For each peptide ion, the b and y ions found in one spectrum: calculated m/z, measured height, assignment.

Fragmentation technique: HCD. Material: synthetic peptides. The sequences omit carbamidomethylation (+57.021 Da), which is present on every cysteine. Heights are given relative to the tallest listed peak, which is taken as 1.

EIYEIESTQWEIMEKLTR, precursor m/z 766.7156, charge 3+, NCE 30
175.119 0.19 <y1>; 243.134 0.77 <b2>; 276.167 0.15 <y2>; 389.251 0.27 <y3>; 406.197 0.23 <b3>; 517.346 0.31 <y4>;
535.240 0.27 <b4>; 603.321 0.21 <y9^2>; 646.388 0.31 <y5>; 667.350 0.08 <y10^2>; 717.874 0.29 <y11^2>; 761.390 0.73 <y12^2>;
777.429 0.62 <y6>; 825.911 1.00 <y13^2>; 882.453 0.87 <y14^2>; 890.513 0.54 <y7>; 946.975 0.33 <y15^2>; 1019.555 0.65 <y8>;
1028.506 0.58 <y16^2>; 1205.635 0.62 <y9>; 1333.693 0.19 <y10>; 1434.741 0.08 <y11>; 1521.773 0.08 <y12>

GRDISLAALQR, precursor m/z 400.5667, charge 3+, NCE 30
175.119 0.26 <y1>; 208.634 0.05 <y3^2>; 214.130 0.01 <b2>; 244.153 0.03 <y4^2>; 265.140 0.04 <b5^2>; 303.178 0.37 <y2>;
329.157 0.11 <b3>; 416.262 0.63 <y3>; 442.241 0.10 <b4>; 487.299 1.00 <y4>; 529.273 0.61 <b5>; 558.336 0.83 <y5>;
642.357 0.49 <b6>; 671.420 0.08 <y6>; 713.394 0.24 <b7>; 758.452 0.01 <y7>; 784.431 0.10 <b8>

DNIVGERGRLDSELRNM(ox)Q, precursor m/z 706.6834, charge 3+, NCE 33
147.076 0.10 <y1>; 230.077 0.75 <b2>; 343.161 0.25 <b3>; 499.262 0.15 <b9^2>; 555.804 0.20 <b10^2>; 613.318 1.00 <b11^2>;
677.340 0.05 <y5>; 721.355 0.20 <b13^2>; 777.897 0.05 <b14^2>; 784.395 0.05 <b7>; 893.415 0.15 <y7>

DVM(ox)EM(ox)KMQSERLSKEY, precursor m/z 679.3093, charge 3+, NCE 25
182.081 0.67 <y1>; 215.103 0.33 <b2>; 311.124 0.08 <y2>; 362.138 0.33 <b3>; 439.219 0.17 <y3>; 506.259 0.08 <y8^2>;
635.808 0.25 <y10^2>; 699.856 0.25 <y11^2>; 755.839 0.08 <b12^2>; 773.374 0.25 <y12^2>; 799.355 0.17 <b13^2>; 837.895 0.58 <y13^2>;
863.402 1.00 <b14^2>; 911.413 0.75 <y14^2>; 927.923 0.42 <b15^2>

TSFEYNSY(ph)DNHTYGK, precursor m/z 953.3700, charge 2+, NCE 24
189.087 0.07 <b2>; 204.134 0.30 <y2>; 336.155 0.13 <b3>; 367.198 0.24 <y3>; 465.198 0.43 <b4>; 468.245 0.29 <y4>;
605.304 0.14 <y5>; 628.261 0.18 <b5>; 639.743 0.08 <y10^2>; 719.347 0.21 <y6>; 721.275 0.48 <y11^2>; 742.304 0.12 <b6>;
785.796 0.43 <y12^2>; 829.336 0.07 <b7>; 834.374 0.12 <y7>; 859.330 1.00 <y13^2>; 880.317 0.03 <b14^2>; 902.846 0.17 <y14^2>;
1077.404 0.20 <y8>; 1164.436 0.53 <y9>; 1187.393 0.10 <b9>; 1278.479 0.78 <y10>; 1438.495 0.15 <b11>; 1441.542 0.44 <y11>;
1539.542 0.11 <b12>; 1570.585 0.10 <y12>; 1702.606 0.06 <b13>

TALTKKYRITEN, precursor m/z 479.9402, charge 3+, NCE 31
133.061 0.95 <y1>; 173.092 0.32 <b2>; 286.176 0.05 <b3>; 462.251 0.10 <y7^2>; 526.298 0.21 <y8^2>; 538.335 0.05 <b9^2>;
576.822 0.57 <y9^2>; 588.859 0.13 <b10^2>; 633.364 1.00 <y10^2>; 653.380 0.23 <b11^2>; 668.883 0.65 <y11^2>; 795.400 0.27 <y6>;
923.495 0.19 <y7>

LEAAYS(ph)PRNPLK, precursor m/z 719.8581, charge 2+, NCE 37
147.113 0.29 <y1>; 243.134 1.00 <b2>; 260.197 0.06 <y2>; 314.171 0.48 <b3>; 357.250 0.12 <y3>; 385.208 0.06 <b4>;
724.446 0.56 <y6>

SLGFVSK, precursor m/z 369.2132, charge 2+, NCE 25
147.113 0.04 <y1>; 201.123 0.17 <b2>; 234.145 0.23 <y2>; 258.145 0.03 <b3>; 325.697 0.03 <y6^2>; 333.213 0.10 <y3>;
480.282 0.04 <y4>; 537.303 1.00 <y5>; 650.387 0.04 <y6>

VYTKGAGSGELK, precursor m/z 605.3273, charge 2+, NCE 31
147.113 0.28 <y1>; 260.197 0.25 <y2>; 263.139 0.33 <b2>; 364.187 0.14 <b3>; 423.738 0.20 <y9^2>; 474.261 0.63 <y10^2>;
533.293 0.06 <y5>; 555.793 0.38 <y11^2>; 590.314 0.17 <y6>; 661.352 0.13 <y7>; 718.373 1.00 <y8>; 846.468 0.27 <y9>;
947.516 0.54 <y10>; 950.458 0.15 <b10>; 1063.542 0.04 <b11>; 1110.579 0.06 <y11>

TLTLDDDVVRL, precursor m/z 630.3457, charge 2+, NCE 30
132.102 0.04 <y1>; 215.139 0.61 <b2>; 288.203 0.09 <y2>; 316.187 0.22 <b3>; 387.271 0.04 <y3>; 472.756 0.03 <y8^2>;
486.340 0.07 <y4>; 523.280 0.04 <y9^2>; 601.367 0.13 <y5>; 716.394 0.25 <y6>; 831.421 0.72 <y7>; 944.505 0.45 <y8>;
1045.552 1.00 <y9>

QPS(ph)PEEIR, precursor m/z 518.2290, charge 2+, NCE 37
175.119 0.94 <y1>; 226.119 0.08 <b2>; 288.203 1.00 <y2>; 322.174 0.32 <y5^2>; 417.246 0.54 <y3>; 546.288 0.51 <y4>;
643.341 0.98 <y5>

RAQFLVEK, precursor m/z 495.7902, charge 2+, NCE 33
147.113 0.61 <y1>; 252.140 0.03 <b4^2>; 276.155 0.33 <y2>; 308.682 0.08 <b5^2>; 356.204 0.19 <b3>; 358.216 0.01 <b6^2>;
375.224 0.12 <y3>; 488.308 0.02 <y4>; 503.272 0.70 <b4>; 616.357 1.00 <b5>; 635.376 0.03 <y5>; 715.425 0.81 <b6>;
834.472 0.02 <y7>; 844.468 0.52 <b7>